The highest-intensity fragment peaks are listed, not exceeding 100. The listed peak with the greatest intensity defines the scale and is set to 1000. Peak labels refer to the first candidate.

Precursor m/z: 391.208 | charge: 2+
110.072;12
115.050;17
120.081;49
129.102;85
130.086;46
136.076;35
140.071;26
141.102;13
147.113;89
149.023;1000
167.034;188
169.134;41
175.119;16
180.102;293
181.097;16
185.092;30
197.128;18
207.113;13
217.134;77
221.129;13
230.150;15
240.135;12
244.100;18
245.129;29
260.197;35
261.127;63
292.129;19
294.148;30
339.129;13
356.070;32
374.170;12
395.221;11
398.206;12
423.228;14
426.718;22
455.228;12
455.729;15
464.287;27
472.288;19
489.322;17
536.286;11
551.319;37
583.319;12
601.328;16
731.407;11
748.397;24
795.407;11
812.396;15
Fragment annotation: y_1 +K (147.113), y_2 +I (260.197), y_4 +GF (464.287), y_5 +S (551.319), y_1-H2O (129.102), y_1-NH3 (130.086), immonium F (120.081)
Matches:
- ETSGFIK - 0.90
Modified residues: none
Monoisotopic mass: 780.4018 Da
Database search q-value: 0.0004
Observed mass: 780.401 Da
Residues whose order the peaks leave open: E1-T2, G4-F5

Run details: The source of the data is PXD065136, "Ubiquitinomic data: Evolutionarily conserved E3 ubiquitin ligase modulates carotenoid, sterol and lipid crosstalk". The sample is from Phaffia rhodozyma. Digestion protease: trypsin. The fragmentation method was HCD, and the measurements were made on Q Exactive HF-X.